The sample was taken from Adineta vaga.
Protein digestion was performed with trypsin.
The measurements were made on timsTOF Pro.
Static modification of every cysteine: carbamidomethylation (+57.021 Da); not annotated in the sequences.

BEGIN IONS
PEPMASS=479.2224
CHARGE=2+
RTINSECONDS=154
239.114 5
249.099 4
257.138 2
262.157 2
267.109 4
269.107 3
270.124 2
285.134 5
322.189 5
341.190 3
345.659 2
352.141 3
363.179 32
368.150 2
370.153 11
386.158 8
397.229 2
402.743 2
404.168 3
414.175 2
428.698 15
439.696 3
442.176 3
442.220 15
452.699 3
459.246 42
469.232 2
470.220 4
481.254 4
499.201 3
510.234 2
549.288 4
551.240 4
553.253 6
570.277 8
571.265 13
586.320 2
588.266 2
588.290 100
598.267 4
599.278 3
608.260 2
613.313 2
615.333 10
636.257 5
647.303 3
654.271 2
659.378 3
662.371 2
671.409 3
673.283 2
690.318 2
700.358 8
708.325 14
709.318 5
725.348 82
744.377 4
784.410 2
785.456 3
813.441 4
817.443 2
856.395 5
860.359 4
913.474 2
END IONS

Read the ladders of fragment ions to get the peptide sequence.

Precursor: m/z 479.2224; charge: 2+; neutral mass: 956.430 Da.

y ions read from the C-terminal end; the starting point is water plus a proton (19.018):
y2 322.189: +303.171 = tentatively F + R, order unknown
y3 459.246: +137.057 = H
y4 588.290: +129.044 = E
y5 725.348: +137.058 = H
y6 856.395: +131.047 = M
Beyond the last y ion, up to the whole peptide (MH+): 101.04 = T

b series, N-terminal residue first, counted from a proton (1.007):
b? 370.153: +369.146 = a gap, left open
b? 499.201: +129.048 = E
b? 636.257: +137.056 = H
Step from the final b ion to the whole peptide (MH+ - H2O): 303.17 = tentatively F + R, order unknown

Together the steps give TMHEH<303.171>, with each open stretch written as its mass.

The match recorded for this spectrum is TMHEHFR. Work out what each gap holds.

303.171 Da is FR, whose residues add up to 303.170.
Calculated mass 956.429 Da; observed 956.430 Da.

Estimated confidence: secure, 99%
Ions assigned: internal HE-CO = 239.114, internal HE-H2O = 249.099, internal HF-CO = 257.138, internal HE = 267.109, internal MH = 269.107, internal HF = 285.134, y2 = 322.189, b3-H2O = 352.141, y5²⁺ = 363.179, b3 = 370.153, internal HEH-H2O = 386.158, internal HEH = 404.168, internal EHF = 414.175, y6²⁺ = 428.698, y3-NH3 = 442.220, y3 = 459.246, precursor-H2O²⁺ = 470.220, b4 = 499.201, internal HEHF = 551.240, y4-H2O = 570.277, y4-NH3 = 571.265, y4 = 588.290, a5 = 608.260, b5 = 636.257, y5-NH3 = 708.325, y5 = 725.348, y6 = 856.395